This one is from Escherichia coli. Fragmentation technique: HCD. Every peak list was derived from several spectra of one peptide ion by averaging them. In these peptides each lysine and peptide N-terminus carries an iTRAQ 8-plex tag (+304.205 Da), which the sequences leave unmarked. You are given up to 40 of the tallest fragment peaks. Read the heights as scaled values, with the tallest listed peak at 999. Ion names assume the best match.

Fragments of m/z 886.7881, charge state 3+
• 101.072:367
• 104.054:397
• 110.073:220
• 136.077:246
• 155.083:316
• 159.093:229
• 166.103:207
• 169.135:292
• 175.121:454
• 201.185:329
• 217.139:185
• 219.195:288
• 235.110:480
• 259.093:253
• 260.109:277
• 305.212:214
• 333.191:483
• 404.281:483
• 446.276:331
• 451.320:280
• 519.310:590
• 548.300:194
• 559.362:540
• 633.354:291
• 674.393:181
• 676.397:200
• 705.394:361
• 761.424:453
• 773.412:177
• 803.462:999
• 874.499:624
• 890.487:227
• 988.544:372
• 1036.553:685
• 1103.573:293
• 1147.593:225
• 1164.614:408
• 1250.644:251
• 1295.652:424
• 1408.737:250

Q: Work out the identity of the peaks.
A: y1 (175.12), y3 (333.19), y4 (446.28), y5 (559.36), y6 (674.39), y7 (761.42), y9 (1036.55), y10 (1164.61), y11 (1295.65), y12 (1408.74), b1 (404.28), b2 (519.31), b4 (633.35), b6 (803.46), b7 (874.50), b8 (988.54), b9 (1103.57), b10 (1250.64), y10-NH3 (1147.59), MQ internal (260.11), Imm-Q (101.07), Imm-M (104.05), whole tag (305.21)

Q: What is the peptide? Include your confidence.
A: VDGGAVANN[+0.9840]FLMQFQSDILGTR (95%); alternatively VDGGAVAN[+0.9840]NFLMQFQSDILGTR (5%)
Same sequence; the site is what is uncertain.

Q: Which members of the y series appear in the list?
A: y1, y3, y4, y5, y6, y7, y9, y10, y11 and y12.